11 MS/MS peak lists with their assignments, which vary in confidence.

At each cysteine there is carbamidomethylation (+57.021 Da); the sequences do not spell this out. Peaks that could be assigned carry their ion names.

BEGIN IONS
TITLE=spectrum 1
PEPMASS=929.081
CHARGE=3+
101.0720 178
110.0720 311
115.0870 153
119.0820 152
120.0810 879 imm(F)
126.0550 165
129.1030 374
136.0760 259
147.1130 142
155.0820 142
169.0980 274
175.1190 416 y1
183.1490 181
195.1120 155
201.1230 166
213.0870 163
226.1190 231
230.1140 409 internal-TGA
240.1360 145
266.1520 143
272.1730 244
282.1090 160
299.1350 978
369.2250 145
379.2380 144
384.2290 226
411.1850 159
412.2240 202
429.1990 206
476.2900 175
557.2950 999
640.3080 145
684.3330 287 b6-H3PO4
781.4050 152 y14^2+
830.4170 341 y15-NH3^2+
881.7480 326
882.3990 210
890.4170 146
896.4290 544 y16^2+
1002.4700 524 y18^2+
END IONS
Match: RTS[+79.9663]IEDPDDDEAEEIFVSRPTGAR
Confidence in the match: very low
Alternatives: RT[+79.9663]SIEDPDDDEAEEIFVSRPTGAR, very low
Too few site-determining ions to place the modification firmly.

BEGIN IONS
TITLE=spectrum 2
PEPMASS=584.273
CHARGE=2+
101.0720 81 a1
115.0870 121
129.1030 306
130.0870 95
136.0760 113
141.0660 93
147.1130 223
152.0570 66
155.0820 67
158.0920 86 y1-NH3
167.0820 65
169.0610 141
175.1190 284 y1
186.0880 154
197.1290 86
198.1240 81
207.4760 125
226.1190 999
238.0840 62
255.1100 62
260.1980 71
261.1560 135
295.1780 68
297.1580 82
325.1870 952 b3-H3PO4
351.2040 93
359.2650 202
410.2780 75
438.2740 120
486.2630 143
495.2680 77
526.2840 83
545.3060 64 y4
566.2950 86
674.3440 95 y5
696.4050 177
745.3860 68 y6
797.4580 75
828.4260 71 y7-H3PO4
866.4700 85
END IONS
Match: QLT[+79.9663]AEELQR
Confidence in the match: very high

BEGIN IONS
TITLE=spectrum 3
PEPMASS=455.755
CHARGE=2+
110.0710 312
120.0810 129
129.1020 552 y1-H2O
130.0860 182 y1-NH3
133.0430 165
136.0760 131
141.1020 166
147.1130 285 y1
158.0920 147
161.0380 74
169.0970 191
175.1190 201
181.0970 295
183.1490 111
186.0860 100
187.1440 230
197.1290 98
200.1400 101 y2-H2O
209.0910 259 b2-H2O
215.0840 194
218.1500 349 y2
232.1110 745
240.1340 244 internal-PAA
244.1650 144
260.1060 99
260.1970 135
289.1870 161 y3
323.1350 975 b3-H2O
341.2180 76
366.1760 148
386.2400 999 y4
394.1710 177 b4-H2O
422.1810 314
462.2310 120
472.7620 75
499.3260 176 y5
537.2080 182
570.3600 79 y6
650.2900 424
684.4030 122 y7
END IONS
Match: EPNALPAAK
Confidence in the match: very high

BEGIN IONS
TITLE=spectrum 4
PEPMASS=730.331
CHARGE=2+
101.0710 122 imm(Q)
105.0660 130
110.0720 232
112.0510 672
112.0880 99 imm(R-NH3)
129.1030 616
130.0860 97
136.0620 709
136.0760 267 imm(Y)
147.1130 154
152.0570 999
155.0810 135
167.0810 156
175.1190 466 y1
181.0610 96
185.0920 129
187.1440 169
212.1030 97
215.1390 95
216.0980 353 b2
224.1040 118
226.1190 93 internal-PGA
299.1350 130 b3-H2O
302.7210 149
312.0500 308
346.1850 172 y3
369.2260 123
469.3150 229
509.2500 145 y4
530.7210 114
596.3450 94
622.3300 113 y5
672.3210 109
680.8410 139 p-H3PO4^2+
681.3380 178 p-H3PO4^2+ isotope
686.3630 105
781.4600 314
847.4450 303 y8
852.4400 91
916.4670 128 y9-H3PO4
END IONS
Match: SQTQS[+79.9663]PGALYGNR isolated at M+1
Confidence in the match: moderate

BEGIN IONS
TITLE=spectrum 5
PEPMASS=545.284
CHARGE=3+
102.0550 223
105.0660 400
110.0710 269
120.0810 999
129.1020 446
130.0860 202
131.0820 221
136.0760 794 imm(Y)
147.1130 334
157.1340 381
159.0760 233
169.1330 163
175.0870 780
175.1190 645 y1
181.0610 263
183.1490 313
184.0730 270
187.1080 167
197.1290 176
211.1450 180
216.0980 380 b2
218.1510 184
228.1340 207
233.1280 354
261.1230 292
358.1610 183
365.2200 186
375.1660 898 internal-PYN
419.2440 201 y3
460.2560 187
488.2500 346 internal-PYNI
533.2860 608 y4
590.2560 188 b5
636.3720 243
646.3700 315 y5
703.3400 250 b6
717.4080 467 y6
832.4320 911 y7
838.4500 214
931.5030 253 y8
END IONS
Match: SQPYNIVDAINMLR
Confidence in the match: very high

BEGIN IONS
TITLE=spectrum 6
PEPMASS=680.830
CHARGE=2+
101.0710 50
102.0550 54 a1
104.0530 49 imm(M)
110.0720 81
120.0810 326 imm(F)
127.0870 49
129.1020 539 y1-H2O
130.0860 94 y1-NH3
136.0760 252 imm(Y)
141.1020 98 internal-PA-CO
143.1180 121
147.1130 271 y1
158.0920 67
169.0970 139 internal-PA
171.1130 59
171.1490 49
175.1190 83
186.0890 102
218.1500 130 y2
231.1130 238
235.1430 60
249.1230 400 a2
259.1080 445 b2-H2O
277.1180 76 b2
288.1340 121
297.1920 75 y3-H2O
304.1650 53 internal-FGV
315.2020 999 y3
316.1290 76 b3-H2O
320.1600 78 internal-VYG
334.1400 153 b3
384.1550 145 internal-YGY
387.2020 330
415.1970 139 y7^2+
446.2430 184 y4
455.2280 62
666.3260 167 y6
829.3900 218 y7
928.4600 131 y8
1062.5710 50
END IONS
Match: EFGVVYGYMPAK
Confidence in the match: very high

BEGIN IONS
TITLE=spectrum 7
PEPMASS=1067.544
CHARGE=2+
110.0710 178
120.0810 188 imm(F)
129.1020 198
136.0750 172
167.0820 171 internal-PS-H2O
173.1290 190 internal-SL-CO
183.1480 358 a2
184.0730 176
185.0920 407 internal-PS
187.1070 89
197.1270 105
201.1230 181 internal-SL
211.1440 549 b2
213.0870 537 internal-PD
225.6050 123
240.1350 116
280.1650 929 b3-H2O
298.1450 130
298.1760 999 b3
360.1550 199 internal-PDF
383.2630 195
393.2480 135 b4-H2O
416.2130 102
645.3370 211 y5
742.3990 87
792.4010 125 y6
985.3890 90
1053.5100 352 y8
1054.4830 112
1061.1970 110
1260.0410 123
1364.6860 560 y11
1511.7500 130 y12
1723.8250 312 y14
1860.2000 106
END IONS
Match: LPSLPDFPTIFNFPEMLR
Confidence in the match: high

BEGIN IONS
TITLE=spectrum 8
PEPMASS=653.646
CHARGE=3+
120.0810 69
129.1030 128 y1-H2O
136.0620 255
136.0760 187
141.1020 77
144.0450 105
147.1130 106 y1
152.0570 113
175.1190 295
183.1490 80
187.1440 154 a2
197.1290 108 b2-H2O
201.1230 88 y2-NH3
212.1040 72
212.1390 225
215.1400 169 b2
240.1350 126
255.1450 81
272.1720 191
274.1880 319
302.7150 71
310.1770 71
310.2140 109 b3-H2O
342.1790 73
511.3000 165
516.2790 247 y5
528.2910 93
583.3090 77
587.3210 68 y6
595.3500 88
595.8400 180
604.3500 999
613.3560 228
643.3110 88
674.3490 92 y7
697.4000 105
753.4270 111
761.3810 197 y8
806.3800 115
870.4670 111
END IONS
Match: LTLVVT[+79.9663]NS[+79.9663]PLSSAPNSAK
Confidence in the match: moderate
Alternatives: LT[+79.9663]LVVTNS[+79.9663]PLSSAPNSAK, very low
Too few site-determining ions to place the modification firmly.

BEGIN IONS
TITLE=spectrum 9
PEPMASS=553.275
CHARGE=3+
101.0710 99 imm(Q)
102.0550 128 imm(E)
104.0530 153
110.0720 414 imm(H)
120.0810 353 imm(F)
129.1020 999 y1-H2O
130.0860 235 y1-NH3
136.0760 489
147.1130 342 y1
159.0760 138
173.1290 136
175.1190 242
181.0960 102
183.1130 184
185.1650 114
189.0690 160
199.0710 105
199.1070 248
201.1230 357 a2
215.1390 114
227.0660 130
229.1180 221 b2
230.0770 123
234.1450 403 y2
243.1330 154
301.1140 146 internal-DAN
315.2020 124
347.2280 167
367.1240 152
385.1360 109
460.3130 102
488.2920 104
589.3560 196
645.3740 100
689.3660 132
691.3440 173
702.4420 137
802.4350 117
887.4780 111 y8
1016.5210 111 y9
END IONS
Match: LDANDIEGAHQIFSK
Confidence in the match: high

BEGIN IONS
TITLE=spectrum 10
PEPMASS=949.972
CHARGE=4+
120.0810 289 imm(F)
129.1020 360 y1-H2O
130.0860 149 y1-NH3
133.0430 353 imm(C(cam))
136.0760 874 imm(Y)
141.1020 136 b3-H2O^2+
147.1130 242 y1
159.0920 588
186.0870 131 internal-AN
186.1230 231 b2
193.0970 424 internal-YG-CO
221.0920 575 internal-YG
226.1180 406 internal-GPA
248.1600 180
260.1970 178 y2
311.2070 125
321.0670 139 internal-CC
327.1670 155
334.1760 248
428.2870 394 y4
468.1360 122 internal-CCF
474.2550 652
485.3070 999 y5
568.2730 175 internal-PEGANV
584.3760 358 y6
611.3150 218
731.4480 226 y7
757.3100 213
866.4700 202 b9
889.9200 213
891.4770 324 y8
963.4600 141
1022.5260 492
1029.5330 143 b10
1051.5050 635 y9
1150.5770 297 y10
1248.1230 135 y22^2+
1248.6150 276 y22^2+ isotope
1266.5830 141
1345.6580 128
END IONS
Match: GKLPEGANVYLCPATLRPETMYGQVCCFVGPALK
Confidence in the match: high

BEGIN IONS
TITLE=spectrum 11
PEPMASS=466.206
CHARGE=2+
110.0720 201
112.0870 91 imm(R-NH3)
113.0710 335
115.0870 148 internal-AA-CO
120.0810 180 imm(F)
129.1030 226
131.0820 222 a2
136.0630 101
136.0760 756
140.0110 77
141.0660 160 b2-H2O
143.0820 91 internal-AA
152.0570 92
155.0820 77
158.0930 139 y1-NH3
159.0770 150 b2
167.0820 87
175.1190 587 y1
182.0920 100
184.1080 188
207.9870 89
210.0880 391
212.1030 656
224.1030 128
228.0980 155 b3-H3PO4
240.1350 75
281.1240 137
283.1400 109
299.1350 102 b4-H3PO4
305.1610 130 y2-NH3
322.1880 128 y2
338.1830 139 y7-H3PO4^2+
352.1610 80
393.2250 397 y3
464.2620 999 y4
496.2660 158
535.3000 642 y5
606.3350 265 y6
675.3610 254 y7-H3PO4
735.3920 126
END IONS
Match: ASS[+79.9663]AAAAFR
Confidence in the match: very high

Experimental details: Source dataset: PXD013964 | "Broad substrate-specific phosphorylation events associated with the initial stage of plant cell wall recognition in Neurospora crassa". This one is from Neurospora crassa. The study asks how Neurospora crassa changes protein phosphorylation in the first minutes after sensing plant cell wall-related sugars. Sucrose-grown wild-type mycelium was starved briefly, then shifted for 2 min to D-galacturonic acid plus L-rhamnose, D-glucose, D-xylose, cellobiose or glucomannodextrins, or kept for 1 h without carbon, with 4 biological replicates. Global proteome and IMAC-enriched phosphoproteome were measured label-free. Enzyme used for proteolysis: trypsin. Instrument used: Q Exactive.